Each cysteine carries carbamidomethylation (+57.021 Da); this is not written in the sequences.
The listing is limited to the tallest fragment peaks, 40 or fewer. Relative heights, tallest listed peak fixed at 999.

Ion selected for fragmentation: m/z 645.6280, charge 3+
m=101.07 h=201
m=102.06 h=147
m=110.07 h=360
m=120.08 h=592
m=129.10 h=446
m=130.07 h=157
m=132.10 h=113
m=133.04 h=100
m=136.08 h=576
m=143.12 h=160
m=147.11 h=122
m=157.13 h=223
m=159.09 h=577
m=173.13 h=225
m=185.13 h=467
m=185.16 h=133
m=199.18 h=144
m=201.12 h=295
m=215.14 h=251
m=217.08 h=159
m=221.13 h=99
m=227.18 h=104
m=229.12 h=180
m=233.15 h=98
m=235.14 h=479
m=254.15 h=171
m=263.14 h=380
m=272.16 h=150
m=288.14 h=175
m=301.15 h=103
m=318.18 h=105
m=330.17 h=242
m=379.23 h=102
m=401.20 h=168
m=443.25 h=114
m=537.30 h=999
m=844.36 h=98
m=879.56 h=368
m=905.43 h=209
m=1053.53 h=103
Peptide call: KNFEASLDWLQEHACS
How sure: weak
Not ruled out: none in contention
Observed mass: 1933.862 Da
Labelled peaks: y7 = 844.36 | b8 = 905.43 | b6-H2O²⁺ = 330.17 | int ASL-H2O = 254.15 | int ASL = 272.16 | int EASL = 401.20 | immonium Q = 101.07 | immonium E = 102.06 | immonium H = 110.07 | immonium F = 120.08 | immonium C(cam) = 133.04 | immonium W = 159.09

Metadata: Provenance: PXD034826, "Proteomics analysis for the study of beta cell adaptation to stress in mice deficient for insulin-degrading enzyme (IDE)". The material is from Mus musculus. The study asks how deficiency of insulin-degrading enzyme (IDE) affects protein homeostasis and the unfolded protein response in pancreatic beta cells. Islets from three IDE knockout and three wild-type non-obese diabetic (NOD) mice were compared by label-free proteomics, each sample injected three times. Islets (~100 per mouse) lysed in RIPA, ethanol-precipitated, reduced/alkylated (TCEP/CAA), trypsin digested; nanoLC on 50 cm C18 column, 180 min gradient, Q Exactive Plus, top-10 data-dependent HCD, triplicate injections. Conditions of this sample: strain: NOD; material: pancreatic islets. The protease here was trypsin. The peak lists were processed by MaxQuant, which moves fragments of known charge to their 1+ m/z.